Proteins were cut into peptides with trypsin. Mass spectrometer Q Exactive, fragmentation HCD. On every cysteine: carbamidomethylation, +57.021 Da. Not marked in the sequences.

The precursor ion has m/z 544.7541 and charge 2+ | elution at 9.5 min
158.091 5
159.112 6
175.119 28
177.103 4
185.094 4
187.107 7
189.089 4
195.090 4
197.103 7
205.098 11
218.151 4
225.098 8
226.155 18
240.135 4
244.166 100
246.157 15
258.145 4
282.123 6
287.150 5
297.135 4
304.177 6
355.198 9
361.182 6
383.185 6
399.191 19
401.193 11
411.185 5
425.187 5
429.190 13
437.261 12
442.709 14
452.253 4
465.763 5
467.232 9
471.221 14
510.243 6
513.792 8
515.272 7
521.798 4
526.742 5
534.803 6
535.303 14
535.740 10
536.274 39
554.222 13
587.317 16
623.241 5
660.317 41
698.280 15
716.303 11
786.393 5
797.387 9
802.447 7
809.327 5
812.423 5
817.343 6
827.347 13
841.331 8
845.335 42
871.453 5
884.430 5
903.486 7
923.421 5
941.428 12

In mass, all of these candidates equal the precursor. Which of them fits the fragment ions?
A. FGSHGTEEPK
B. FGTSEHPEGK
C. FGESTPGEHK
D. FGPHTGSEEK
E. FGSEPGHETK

Which one? A, FGSHGTEEPK. b and y ions that find a matching peak: 11 for A, 4 for B, 4 for C, 4 for D and 7 for E.

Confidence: very strong
What each peak is:
244.17 → y2
845.34 → b8
660.32 → y6
399.19 → y7 2+
226.16 → y2-H2O
698.28 → b7-H2O
471.22 → y9 2+
442.71 → y8 2+
429.19 → b4
827.35 → b8-H2O
941.43 → y9
401.19 → a4
205.10 → b2
716.30 → b7
535.74 → precursor-H2O 2+
355.20 → y3-H2O
797.39 → y7
225.10 → int SH
197.10 → int SH-CO
282.12 → int GSH
923.42 → y9-H2O
411.19 → b4-H2O
177.10 → a2
195.09 → int HG